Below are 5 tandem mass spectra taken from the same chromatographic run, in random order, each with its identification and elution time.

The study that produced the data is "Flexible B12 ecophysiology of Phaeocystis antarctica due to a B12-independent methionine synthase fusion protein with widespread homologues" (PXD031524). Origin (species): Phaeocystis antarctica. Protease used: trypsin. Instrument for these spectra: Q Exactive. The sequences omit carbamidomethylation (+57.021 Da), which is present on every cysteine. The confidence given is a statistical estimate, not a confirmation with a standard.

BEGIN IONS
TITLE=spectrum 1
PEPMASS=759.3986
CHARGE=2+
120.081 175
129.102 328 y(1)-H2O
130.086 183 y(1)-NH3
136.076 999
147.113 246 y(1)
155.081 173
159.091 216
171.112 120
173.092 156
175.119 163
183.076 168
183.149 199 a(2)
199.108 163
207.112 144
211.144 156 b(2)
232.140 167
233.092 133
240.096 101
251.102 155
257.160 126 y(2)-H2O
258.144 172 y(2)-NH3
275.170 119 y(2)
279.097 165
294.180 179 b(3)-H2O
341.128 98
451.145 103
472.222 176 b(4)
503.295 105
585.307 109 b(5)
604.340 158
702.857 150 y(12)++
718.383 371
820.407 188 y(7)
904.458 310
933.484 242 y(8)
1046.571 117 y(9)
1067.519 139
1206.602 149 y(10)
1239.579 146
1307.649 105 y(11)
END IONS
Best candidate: LPTCLIDETTVQK
Certainty: very high
Eluted at 56.1 min

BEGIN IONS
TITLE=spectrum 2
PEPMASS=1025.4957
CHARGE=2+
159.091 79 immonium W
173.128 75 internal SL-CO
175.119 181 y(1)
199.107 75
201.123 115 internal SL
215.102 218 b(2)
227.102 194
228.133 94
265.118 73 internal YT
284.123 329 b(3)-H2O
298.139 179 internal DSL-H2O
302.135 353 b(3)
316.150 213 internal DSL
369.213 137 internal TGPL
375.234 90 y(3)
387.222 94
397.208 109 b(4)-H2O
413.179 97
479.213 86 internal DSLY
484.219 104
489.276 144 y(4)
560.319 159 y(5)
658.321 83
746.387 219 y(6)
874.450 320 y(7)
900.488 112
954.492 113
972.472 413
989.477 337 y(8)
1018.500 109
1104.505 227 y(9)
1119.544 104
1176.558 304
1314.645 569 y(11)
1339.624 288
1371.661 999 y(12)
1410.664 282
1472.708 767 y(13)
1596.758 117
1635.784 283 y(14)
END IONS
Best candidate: VDSLYTGPLDDQWANSIR
Certainty: very high
Eluted at 86.6 min

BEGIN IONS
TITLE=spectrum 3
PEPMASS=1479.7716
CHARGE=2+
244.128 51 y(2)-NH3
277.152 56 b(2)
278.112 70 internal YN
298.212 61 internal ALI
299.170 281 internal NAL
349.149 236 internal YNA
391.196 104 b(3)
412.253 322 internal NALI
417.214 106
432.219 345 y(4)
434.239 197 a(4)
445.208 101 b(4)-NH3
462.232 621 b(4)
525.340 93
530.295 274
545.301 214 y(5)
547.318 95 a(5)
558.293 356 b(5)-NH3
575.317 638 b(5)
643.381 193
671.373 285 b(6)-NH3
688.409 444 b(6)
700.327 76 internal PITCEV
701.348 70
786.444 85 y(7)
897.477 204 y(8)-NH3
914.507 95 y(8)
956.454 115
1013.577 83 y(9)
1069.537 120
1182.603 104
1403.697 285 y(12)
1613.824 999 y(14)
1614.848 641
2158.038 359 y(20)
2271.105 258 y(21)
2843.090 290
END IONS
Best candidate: IYNALIIGSGDEVPITCEVQQLLGNNK
Certainty: very high
Eluted at 109.5 min

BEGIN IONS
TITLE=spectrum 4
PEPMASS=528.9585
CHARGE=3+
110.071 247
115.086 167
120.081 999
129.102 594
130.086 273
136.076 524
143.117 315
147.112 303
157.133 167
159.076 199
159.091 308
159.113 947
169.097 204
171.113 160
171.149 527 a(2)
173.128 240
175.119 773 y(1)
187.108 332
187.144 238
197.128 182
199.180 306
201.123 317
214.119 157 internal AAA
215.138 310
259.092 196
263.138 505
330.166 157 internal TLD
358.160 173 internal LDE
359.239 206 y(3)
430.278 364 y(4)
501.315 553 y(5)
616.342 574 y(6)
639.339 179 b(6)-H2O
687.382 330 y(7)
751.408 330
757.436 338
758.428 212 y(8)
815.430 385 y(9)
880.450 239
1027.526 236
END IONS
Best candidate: VVTLDELGAADAAALR
Certainty: very high
Eluted at 78.5 min

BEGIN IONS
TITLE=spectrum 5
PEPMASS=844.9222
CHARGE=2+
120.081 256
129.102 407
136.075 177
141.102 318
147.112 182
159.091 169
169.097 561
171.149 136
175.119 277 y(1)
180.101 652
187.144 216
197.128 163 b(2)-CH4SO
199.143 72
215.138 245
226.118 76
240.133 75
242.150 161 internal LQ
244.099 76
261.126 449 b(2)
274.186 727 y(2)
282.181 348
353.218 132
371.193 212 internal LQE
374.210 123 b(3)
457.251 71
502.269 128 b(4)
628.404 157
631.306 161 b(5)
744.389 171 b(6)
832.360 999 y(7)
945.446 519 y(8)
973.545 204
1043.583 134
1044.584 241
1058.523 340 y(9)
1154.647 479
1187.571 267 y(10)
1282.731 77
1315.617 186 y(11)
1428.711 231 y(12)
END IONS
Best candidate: LM(+15.99)LQEILPCEGDVR
Certainty: very high
Eluted at 77.9 min